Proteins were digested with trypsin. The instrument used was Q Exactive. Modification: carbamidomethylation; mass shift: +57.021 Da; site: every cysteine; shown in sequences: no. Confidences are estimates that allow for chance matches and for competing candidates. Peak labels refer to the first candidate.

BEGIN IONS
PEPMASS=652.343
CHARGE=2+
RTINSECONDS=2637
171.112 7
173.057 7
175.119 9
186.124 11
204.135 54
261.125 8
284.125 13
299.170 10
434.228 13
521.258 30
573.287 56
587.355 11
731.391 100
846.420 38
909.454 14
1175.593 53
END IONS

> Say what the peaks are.
y7 at 731.39 | b5 at 573.29 | y2 at 204.14 | y11 at 1175.59 | y8 at 846.42 | y5 at 521.26 | y4 at 434.23 | y2-H2O at 186.12

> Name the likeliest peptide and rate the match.
KSEIDPLSTEGK
Confidence: 99%
Lower-ranked matches: nothing close

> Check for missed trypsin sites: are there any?
1 found, after K1.

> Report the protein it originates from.
ABC transporter (THAPSDRAFT_22016, B8BWG8, Thalassiosira pseudonana), residues 1446 to 1457.